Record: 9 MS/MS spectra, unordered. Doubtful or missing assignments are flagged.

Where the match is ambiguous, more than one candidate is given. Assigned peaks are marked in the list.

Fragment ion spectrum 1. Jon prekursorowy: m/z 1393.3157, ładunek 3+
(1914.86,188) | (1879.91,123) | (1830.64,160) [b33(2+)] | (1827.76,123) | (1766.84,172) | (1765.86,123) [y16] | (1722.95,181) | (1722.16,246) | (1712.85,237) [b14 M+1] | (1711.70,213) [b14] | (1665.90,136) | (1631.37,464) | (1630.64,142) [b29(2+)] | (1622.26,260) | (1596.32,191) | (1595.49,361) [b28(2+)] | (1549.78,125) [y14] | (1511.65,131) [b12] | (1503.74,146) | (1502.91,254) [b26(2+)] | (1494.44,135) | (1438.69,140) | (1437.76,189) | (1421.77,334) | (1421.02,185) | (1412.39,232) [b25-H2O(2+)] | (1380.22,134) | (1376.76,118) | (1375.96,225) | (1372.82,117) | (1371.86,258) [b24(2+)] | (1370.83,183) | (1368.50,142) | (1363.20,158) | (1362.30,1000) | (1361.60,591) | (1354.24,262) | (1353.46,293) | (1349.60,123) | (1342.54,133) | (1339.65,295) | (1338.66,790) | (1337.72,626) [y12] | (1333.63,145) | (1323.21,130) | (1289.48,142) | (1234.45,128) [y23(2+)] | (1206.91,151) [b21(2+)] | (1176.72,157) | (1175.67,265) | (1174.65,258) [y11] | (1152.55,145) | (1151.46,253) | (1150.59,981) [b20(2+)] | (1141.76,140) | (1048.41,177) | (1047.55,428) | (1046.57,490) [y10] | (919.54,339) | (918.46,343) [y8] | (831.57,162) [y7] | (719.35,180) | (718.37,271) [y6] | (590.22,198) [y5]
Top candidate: [+304.2071]-GGSSDLSDEDEDAEDSSAN[+0.9840]IITDLVYQGASLQAQTDR, 50% / [+304.2071]-GGSSDLSDEDEDAEDSSANIITDLVYQ[+0.9840]GASLQAQTDR, 10%

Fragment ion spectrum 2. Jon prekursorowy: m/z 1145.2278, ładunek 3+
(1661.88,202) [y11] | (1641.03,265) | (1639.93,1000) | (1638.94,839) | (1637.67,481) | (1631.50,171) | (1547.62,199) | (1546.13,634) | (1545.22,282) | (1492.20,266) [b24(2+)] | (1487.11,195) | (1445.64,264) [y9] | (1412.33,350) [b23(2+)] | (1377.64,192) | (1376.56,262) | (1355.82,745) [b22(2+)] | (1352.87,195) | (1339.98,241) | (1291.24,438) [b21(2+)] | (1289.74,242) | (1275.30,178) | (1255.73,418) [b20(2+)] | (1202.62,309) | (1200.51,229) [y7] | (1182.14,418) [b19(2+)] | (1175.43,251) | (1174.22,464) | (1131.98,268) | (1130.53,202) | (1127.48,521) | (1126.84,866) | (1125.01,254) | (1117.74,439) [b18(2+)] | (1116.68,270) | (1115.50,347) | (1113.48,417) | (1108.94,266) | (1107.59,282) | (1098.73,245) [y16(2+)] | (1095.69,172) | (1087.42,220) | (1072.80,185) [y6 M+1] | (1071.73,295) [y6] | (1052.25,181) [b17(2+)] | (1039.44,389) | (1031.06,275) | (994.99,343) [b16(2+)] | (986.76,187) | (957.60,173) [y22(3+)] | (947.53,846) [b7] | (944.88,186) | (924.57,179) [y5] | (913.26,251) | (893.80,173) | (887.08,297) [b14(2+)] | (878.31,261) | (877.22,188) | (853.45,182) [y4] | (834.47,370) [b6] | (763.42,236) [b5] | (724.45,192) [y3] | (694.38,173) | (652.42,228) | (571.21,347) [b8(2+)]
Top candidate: [+304.2071]-TSAAQAIH[+57.0215]PGC[+57.0215]GFLSENMEFAELC[+57.0215]K[+304.2071], 70%

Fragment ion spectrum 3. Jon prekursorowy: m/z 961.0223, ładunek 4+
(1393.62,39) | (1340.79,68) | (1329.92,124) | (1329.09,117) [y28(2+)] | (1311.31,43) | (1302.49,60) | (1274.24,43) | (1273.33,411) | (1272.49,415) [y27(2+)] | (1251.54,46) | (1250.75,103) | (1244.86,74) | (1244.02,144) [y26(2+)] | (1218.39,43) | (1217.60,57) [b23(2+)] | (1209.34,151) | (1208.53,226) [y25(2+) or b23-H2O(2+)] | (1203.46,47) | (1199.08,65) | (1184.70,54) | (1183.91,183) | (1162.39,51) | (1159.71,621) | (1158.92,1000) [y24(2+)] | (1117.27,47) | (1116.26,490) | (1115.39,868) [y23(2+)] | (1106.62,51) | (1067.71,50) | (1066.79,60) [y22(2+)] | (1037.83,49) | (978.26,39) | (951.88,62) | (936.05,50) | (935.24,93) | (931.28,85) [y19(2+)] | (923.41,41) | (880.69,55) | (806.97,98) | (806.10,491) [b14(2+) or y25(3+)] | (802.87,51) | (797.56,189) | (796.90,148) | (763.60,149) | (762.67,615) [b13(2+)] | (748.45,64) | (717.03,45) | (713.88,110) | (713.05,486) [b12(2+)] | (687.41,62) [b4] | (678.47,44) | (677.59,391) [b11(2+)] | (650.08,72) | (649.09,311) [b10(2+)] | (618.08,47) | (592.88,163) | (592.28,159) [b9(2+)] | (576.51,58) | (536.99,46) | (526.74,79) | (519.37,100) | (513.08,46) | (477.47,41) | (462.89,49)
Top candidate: [+304.2071]-AHSSPASLQLGAVSPGTLTPTGVVSGPAATPTAQHLR as its M+2 isotope, 70% / [+304.2071]-AHSSPASLQLGAVSPGTLTPTGVVSGPAATPTAQ[+0.9840]HLR as its M+1 isotope, 15%
Source protein: Transcriptional coactivator YAP1 (YAP1, P46937)
Organism: Homo sapiens

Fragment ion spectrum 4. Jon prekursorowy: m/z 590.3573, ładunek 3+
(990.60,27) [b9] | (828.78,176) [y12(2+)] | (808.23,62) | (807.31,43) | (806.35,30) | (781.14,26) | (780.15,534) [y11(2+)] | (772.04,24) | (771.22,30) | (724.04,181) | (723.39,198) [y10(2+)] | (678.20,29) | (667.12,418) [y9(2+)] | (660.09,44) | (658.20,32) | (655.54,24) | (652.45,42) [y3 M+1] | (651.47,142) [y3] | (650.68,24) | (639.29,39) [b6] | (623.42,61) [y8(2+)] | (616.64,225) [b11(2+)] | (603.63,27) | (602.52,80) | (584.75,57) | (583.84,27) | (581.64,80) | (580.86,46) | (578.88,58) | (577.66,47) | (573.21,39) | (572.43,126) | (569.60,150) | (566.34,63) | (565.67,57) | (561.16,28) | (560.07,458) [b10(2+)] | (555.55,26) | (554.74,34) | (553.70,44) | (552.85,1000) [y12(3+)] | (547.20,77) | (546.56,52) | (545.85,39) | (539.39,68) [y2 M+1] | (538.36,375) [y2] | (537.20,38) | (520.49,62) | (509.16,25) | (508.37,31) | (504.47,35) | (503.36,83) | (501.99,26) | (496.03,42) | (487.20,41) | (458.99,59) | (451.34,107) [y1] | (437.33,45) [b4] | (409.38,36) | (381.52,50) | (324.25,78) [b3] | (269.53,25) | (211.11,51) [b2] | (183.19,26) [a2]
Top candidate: IPLLSDLTHQISK[+304.2071], 99%
Calculated monoisotopic mass: 1768.0419 Da
Share of listed intensity explained: 64%
Source protein: Peroxiredoxin-4 (PRDX4, Q13162)
Organism: Homo sapiens

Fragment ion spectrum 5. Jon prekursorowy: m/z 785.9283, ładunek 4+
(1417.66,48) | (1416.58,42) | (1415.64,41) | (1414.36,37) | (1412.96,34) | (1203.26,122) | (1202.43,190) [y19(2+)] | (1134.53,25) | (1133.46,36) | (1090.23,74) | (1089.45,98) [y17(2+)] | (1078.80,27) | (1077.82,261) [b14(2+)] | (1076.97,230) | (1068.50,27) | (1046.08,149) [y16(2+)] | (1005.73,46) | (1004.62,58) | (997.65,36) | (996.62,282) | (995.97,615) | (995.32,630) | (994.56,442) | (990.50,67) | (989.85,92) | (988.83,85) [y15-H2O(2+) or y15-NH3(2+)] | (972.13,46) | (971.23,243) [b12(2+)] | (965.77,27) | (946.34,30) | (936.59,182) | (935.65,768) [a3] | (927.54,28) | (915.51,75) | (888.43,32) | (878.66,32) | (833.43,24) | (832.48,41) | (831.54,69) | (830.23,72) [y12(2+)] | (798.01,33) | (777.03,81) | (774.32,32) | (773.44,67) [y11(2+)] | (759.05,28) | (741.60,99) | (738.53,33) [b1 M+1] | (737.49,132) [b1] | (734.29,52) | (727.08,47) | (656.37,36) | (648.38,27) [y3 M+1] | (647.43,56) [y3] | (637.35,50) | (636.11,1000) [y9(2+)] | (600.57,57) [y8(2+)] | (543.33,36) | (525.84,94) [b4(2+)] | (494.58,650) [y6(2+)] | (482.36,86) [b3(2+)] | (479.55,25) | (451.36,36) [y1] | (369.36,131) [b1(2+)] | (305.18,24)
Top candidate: [+304.2071]-K[+304.2071]PESPYGN[+0.9840]LC[+57.0215]DAPDSPRPVK[+304.2071], 45% / [+304.2071]-K[+304.2071]PESPYGNLC[+57.0215]DAPDSPRPVK[+304.2071] as its M+1 isotope, 35%

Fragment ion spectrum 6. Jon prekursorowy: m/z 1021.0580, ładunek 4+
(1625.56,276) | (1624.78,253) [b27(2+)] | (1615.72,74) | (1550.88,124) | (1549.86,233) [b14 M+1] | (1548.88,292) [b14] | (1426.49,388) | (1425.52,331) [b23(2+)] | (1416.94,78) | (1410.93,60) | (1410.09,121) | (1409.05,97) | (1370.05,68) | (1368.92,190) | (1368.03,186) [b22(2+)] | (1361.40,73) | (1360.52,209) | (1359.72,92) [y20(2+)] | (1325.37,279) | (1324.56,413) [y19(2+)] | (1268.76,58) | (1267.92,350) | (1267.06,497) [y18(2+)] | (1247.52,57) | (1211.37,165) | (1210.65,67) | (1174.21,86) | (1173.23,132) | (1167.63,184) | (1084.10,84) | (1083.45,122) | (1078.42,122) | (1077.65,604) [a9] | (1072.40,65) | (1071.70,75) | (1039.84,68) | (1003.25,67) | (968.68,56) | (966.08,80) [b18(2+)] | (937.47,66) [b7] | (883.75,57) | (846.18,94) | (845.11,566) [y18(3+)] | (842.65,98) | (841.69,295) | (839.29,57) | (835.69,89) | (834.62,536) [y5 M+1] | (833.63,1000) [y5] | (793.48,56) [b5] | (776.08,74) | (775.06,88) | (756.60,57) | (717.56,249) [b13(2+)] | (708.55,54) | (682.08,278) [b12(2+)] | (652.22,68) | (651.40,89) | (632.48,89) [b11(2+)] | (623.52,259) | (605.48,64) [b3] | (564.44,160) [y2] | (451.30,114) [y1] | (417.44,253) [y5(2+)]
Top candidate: [+304.2071]-QATSTSGPASAVADPPSTEK[+304.2071]EIDPTSIPTAIK[+304.2071] as its M+1 isotope, 90%
Calculated monoisotopic mass: 4079.2096 Da
Share of listed intensity explained: 55%
Source protein: Serine/Arginine-related protein 53 (RSRC1, Q96IZ7)
Organism: Homo sapiens

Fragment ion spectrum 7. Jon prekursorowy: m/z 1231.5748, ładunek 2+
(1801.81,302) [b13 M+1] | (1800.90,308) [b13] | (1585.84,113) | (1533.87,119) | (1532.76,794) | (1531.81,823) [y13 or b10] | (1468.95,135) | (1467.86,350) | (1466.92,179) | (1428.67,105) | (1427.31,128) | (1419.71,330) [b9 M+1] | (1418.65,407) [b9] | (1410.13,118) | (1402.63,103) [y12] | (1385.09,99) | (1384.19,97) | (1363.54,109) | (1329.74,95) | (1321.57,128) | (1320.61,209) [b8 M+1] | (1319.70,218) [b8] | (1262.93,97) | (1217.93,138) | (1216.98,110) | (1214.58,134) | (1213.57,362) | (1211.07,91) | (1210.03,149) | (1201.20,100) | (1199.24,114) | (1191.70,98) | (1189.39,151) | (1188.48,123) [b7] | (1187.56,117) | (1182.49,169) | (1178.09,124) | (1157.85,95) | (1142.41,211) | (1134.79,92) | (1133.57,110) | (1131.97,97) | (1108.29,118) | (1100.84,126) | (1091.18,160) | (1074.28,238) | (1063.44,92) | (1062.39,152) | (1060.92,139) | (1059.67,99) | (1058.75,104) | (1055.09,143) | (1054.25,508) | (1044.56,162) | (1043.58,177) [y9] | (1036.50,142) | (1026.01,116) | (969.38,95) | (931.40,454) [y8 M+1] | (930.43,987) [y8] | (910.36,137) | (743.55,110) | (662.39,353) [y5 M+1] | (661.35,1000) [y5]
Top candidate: [+304.2071]-TMYETEEMVIPGDPEEMR as its M+1 isotope, 75%

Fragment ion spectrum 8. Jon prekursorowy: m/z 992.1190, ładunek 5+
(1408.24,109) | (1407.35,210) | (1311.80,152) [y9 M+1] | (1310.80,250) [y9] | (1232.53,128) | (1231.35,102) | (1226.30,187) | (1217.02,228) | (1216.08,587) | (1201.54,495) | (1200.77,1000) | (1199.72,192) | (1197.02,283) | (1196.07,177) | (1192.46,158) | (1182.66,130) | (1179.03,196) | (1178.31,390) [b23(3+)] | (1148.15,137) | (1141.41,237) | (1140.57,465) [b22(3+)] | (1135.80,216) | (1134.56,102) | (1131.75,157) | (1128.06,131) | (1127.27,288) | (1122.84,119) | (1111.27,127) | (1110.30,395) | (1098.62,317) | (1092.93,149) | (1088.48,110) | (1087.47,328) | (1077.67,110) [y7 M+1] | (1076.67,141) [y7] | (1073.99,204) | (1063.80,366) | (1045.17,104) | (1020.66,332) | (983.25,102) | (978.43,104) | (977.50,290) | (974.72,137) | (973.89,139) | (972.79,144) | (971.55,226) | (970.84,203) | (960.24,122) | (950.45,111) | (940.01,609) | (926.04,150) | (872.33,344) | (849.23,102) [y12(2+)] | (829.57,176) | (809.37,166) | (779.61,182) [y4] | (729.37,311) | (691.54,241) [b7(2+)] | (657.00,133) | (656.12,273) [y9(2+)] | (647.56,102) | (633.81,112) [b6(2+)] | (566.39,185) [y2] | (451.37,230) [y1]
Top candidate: [+304.2071]-K[+304.2071]PESTDDEEK[+304.2071]IGNEESDLEEAC[+57.0215]ILPHSPINVDK[+304.2071] as its M+2 isotope, 65% / [+304.2071]-K[+304.2071]PESTDDEEK[+304.2071]IGN[+0.9840]EESDLEEAC[+57.0215]ILPHSPINVDK[+304.2071] as its M+1 isotope, 30%

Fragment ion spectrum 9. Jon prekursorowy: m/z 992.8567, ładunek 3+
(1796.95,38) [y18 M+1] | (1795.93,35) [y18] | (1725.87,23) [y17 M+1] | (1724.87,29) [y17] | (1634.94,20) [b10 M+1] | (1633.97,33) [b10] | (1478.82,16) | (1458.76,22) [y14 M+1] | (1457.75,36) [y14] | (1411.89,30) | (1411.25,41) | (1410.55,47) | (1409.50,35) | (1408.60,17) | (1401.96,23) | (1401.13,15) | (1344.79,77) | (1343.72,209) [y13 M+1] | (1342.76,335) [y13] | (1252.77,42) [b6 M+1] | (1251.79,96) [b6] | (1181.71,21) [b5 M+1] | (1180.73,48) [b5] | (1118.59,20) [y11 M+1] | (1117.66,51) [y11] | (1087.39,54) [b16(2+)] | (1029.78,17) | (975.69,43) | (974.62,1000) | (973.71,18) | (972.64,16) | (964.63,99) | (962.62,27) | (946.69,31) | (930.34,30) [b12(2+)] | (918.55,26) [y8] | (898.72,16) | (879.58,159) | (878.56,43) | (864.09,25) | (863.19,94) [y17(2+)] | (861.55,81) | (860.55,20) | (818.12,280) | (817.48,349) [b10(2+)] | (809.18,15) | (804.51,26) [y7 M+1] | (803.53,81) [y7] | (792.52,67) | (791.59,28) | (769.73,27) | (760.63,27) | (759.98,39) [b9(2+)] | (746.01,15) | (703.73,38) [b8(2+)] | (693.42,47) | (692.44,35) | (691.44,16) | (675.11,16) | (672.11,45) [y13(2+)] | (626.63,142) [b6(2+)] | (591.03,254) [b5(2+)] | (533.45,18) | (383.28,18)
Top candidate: [+304.2071]-K[+304.2071]EAQDAPGLDPQGAADC[+57.0215]AQGVLR as its M+1 isotope, 95%
Calculated monoisotopic mass: 2974.5428 Da
Share of listed intensity explained: 47%
Source protein: Homeobox protein cut-like 1 (CUX1, P39880)
Organism: Homo sapiens

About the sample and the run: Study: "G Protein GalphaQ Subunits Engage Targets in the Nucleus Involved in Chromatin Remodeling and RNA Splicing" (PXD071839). Organism: Homo sapiens. The sample: strain: HEK293A; material: cells; extract: streptavidin pulldown of biotinylated proteins; multiplexed conditions: Galphaq(Q209L)-TurboID, Galphaq(wild type)-TurboID, TurboID-CaaX control. The digest was prepared with trypsin. Note that the data were acquired on Orbitrap Fusion with CID fragmentation. Fragment m/z values are accurate only to about 0.5.